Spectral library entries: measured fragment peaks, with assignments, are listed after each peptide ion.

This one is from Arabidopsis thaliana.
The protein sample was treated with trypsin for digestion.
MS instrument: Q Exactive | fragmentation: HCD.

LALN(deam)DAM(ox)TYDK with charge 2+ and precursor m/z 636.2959
185.128 = 999 (b2)
974.377 = 917 (y8)
157.134 = 823 (a2)
565.290 = 437
910.379 = 418 (y8-64)
133.061 = 317
1087.463 = 314 (y9)
136.076 = 283 (imm(Y))
592.303 = 260
1023.462 = 243 (y9-64)
129.102 = 230 (y1-18)
185.072 = 229
185.165 = 206
544.231 = 204 (y9^2)
744.319 = 182 (y6)
592.639 = 181
903.476 = 177
976.370 = 171
859.354 = 163 (y7)
526.254 = 160 (y4)
147.112 = 158 (y1)
555.288 = 147
204.098 = 143
175.119 = 142
1060.537 = 140
1158.510 = 136 (y10)
272.171 = 130
1159.494 = 130
631.324 = 123
120.081 = 120
628.325 = 115
199.108 = 112
631.982 = 106
227.103 = 104
415.205 = 102
631.657 = 102
1032.514 = 99
946.482 = 92
187.071 = 91
680.325 = 85 (y6-64)
701.391 = 84
885.447 = 82
201.123 = 81
443.233 = 79
344.144 = 78 (int. LN(deam)D)
627.997 = 75
173.128 = 75
262.139 = 75 (y2)
434.227 = 72
795.352 = 72 (y7-64)
867.437 = 71
886.472 = 69
1094.491 = 68
213.160 = 68
155.081 = 67
229.118 = 66
582.970 = 66
673.283 = 65 (y5)
637.993 = 64
298.211 = 61 (b3)
143.082 = 60
515.328 = 60
130.086 = 58 (y1-17)
275.135 = 58
568.303 = 58
235.144 = 57
425.201 = 56 (y3)
572.327 = 56
622.318 = 56
1033.504 = 55
358.176 = 55
143.117 = 54
583.307 = 54
627.669 = 53
490.771 = 53
279.131 = 52
341.144 = 50
845.454 = 50
554.286 = 48
895.500 = 47
185.090 = 46
470.242 = 46
956.355 = 46 (y8-18)
672.402 = 46
681.318 = 46
240.134 = 45
426.215 = 44
553.954 = 43
193.096 = 41
743.436 = 41
226.118 = 41
622.652 = 40
528.277 = 40
573.641 = 39
980.521 = 39
595.316 = 39
1129.561 = 39
592.972 = 39
254.149 = 39
695.226 = 39
Match confidence: very strong

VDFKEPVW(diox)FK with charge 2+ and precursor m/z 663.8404
294.180 = 999 (y2)
129.102 = 829 (y1-18)
120.081 = 584 (imm(F))
515.329 = 485
619.308 = 349 (b5)
276.170 = 347 (y2-18)
147.112 = 305 (y1)
708.368 = 305 (y5)
415.196 = 289 (int. PVW(diox))
819.402 = 240 (y6-18)
837.411 = 190 (y6)
215.102 = 172 (b2)
130.086 = 157 (y1-17)
136.075 = 151
839.446 = 147
175.119 = 133
405.213 = 122 (int. FKE)
483.265 = 120
556.791 = 119 (y8^2)
601.298 = 118 (b5-18)
201.123 = 114
1033.504 = 105 (b8)
965.505 = 103 (y7)
690.362 = 96
187.107 = 91 (a2)
197.127 = 91 (int. PV)
169.097 = 86
815.428 = 84 (b7)
173.128 = 79
229.117 = 76
490.263 = 76 (b4)
672.324 = 75
966.492 = 70
512.254 = 69 (y3)
214.117 = 65
544.239 = 64 (int. EPVW(diox))
801.391 = 63
362.172 = 62 (b3)
223.106 = 62
605.302 = 56 (y9-18^2)
332.160 = 54
159.091 = 53 (imm(W))
547.785 = 53 (y8-18^2)
526.227 = 51
494.237 = 50 (y3-18)
706.354 = 50
143.118 = 49
707.342 = 49
816.421 = 49
910.440 = 48
1112.565 = 48 (y8)
520.237 = 47 (int. DFKE)
655.319 = 46 (precursor-17^2)
185.164 = 45
169.133 = 45 (int. PV-28)
235.107 = 45
240.133 = 45 (int. KE-18)
614.304 = 44 (y9^2)
213.086 = 44
215.139 = 43
934.426 = 42
231.148 = 42
175.086 = 42
286.140 = 41
795.930 = 41
716.359 = 41 (b6)
654.827 = 40 (precursor-18^2)
244.165 = 39
556.283 = 39
562.262 = 39 (int. PVW(diox)F)
143.081 = 39
328.124 = 39
472.252 = 38 (b4-18)
243.134 = 37
360.154 = 37
387.201 = 37 (int. FKE-18)
673.339 = 37
195.113 = 37
373.185 = 36
947.472 = 36
280.167 = 35
502.241 = 34
885.462 = 34
1227.590 = 34 (y9)
185.091 = 33
228.134 = 32
191.081 = 32
133.060 = 31
318.142 = 31 (int. VW(diox))
924.486 = 31
836.407 = 30
199.050 = 29
391.195 = 29 (int. DFK)
510.237 = 28
1111.569 = 28
835.395 = 28
258.143 = 28 (int. KE)
888.981 = 28
1015.471 = 28
248.159 = 28
Match confidence: strong

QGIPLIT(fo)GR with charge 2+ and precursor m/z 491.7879
684.403 = 999 (y6)
299.171 = 292 (b3)
512.294 = 257
186.087 = 254 (b2)
342.705 = 212 (y6^2)
371.144 = 211
168.076 = 201 (b2-18)
399.209 = 201
120.081 = 186
136.075 = 180
474.268 = 158 (y4)
638.398 = 139
281.160 = 134 (b3-18)
282.143 = 130 (b3-17)
611.360 = 128
175.118 = 106 (y1)
482.784 = 101 (precursor-18^2)
587.348 = 100 (y5)
129.102 = 87
214.107 = 79
183.148 = 78 (int. IP-28)
262.150 = 78
211.144 = 72 (int. IP)
604.350 = 51
254.149 = 51
158.092 = 49 (a2)
147.076 = 48
147.112 = 47
175.071 = 44
361.182 = 41 (y3)
129.065 = 41
797.476 = 41
805.462 = 40
214.081 = 39
718.431 = 36
256.649 = 34
306.184 = 33
294.180 = 33 (y5^2)
169.060 = 33 (b2-17)
854.506 = 32 (y8)
379.195 = 30 (b4-17)
253.165 = 30
470.213 = 29
902.520 = 28
196.095 = 28
428.262 = 27
130.086 = 27
223.108 = 26
522.303 = 26
242.102 = 25
804.463 = 25
722.380 = 25
707.335 = 25
201.123 = 25
271.177 = 23 (a3)
205.097 = 23
159.091 = 23
363.204 = 23
883.518 = 22
475.265 = 22
165.102 = 22
200.108 = 21
884.497 = 21
381.198 = 21
667.374 = 21 (y6-17)
409.219 = 21
352.123 = 20
232.140 = 20 (y2)
370.134 = 20
236.138 = 20
815.444 = 20
251.150 = 19
606.277 = 19
157.060 = 19
183.111 = 19
740.408 = 19
473.252 = 19
473.107 = 19
684.598 = 19
196.070 = 19
301.114 = 18
143.117 = 18
495.267 = 18
146.059 = 18
242.149 = 18
345.159 = 18
901.512 = 17
451.262 = 17
141.066 = 17
388.145 = 17
283.103 = 17
302.189 = 17
624.373 = 17
289.161 = 16
324.228 = 16 (int. IPL)
301.187 = 16
185.166 = 16
578.841 = 14
229.118 = 14
298.175 = 14
Match confidence: strong

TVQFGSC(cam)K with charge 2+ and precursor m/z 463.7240
129.102 = 999 (y1-18)
173.128 = 688 (a2)
652.292 = 586
120.081 = 529 (imm(F))
136.075 = 242
709.297 = 237 (y6-17)
147.112 = 233 (y1)
360.028 = 210
726.324 = 195 (y6)
598.263 = 165 (y5)
201.123 = 165 (b2)
175.118 = 160
780.389 = 158
130.086 = 146 (y1-17)
451.196 = 144 (y4)
390.699 = 143
361.025 = 143
354.658 = 122 (y6-18^2)
386.213 = 116
359.029 = 104
430.089 = 102
193.097 = 101
382.184 = 95
545.312 = 83
542.169 = 81
537.264 = 81
708.308 = 80 (y6-18)
544.976 = 76
294.180 = 73
359.117 = 70
276.169 = 70
133.075 = 69
301.186 = 67 (a3)
408.225 = 65
284.122 = 64
133.061 = 64
233.164 = 63
307.142 = 58 (y2)
155.081 = 55
431.084 = 55
828.336 = 54
316.198 = 50
210.024 = 49
231.112 = 49
634.281 = 48
406.746 = 46
699.435 = 46
215.138 = 46
636.333 = 45
635.275 = 44
394.175 = 43 (y3)
905.384 = 43
781.374 = 42
159.076 = 42
131.081 = 41
347.227 = 40
157.133 = 39
218.149 = 37
470.181 = 35
152.070 = 35
531.289 = 35
130.065 = 34
266.150 = 34
272.170 = 33
171.149 = 32
442.192 = 32
259.144 = 32
143.117 = 30
506.186 = 29
455.183 = 28
329.184 = 28 (b3)
455.718 = 28
231.149 = 28
187.070 = 27
342.015 = 27
158.092 = 27
390.650 = 27
226.118 = 27
514.264 = 27
128.107 = 26
183.149 = 26
262.151 = 26
167.055 = 26
171.113 = 26
545.643 = 26
129.066 = 25
211.008 = 25
227.064 = 25
186.087 = 24
283.141 = 24
747.359 = 24
259.108 = 24
261.158 = 24
318.180 = 24
363.199 = 24
244.131 = 23
618.314 = 23
341.015 = 22
127.086 = 22
424.172 = 22
Match confidence: very strong

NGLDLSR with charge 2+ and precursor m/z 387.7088
561.298 = 999
490.261 = 887 (y4)
185.164 = 761
175.119 = 596 (y1)
660.366 = 442 (y6)
375.234 = 339 (y3)
262.150 = 280 (y2)
432.256 = 276
170.060 = 267
670.351 = 246
172.071 = 233 (b2)
603.347 = 195 (y5)
319.171 = 185
213.159 = 170
607.282 = 138
543.287 = 131
240.133 = 122
223.107 = 118
144.076 = 110 (a2)
369.223 = 103
444.218 = 102
201.123 = 99
357.224 = 93 (y3-18)
143.117 = 89
285.155 = 85 (b3)
251.102 = 81
544.283 = 81
129.102 = 80
229.117 = 79
709.351 = 78
245.125 = 74 (y2-17)
127.050 = 74
158.092 = 70 (y1-17)
423.706 = 70
197.128 = 67
305.129 = 66
268.130 = 66 (b3-17)
472.252 = 64 (y4-18)
130.065 = 64
370.680 = 64
120.081 = 62
370.177 = 61
173.128 = 60
302.146 = 59
136.075 = 58
147.113 = 47
378.704 = 40 (precursor-18^2)
130.086 = 37
335.680 = 36
580.306 = 36
215.139 = 36
473.240 = 34
342.204 = 34 (int. LDL)
157.134 = 31
225.123 = 31
181.097 = 31
171.113 = 31
333.123 = 30
183.113 = 30
175.136 = 28
178.053 = 27
500.248 = 27
590.251 = 26
244.163 = 26
194.103 = 25
210.025 = 25
362.147 = 25
267.110 = 23
129.055 = 23
226.118 = 23
133.086 = 22
209.092 = 22
366.129 = 21
267.143 = 21 (b3-18)
232.141 = 21
129.065 = 20
212.161 = 20
415.230 = 19
142.064 = 19
300.130 = 19
155.045 = 18 (b2-17)
325.235 = 18
274.187 = 18
199.144 = 18
643.336 = 18 (y6-17)
213.085 = 18
244.139 = 18 (y2-18)
526.263 = 18
273.120 = 18
275.174 = 18
187.088 = 18
427.189 = 17
185.072 = 17
383.161 = 17
642.354 = 17 (y6-18)
286.138 = 17 (int. GLD)
126.066 = 17
175.060 = 17
355.071 = 17
369.178 = 17
Match confidence: very strong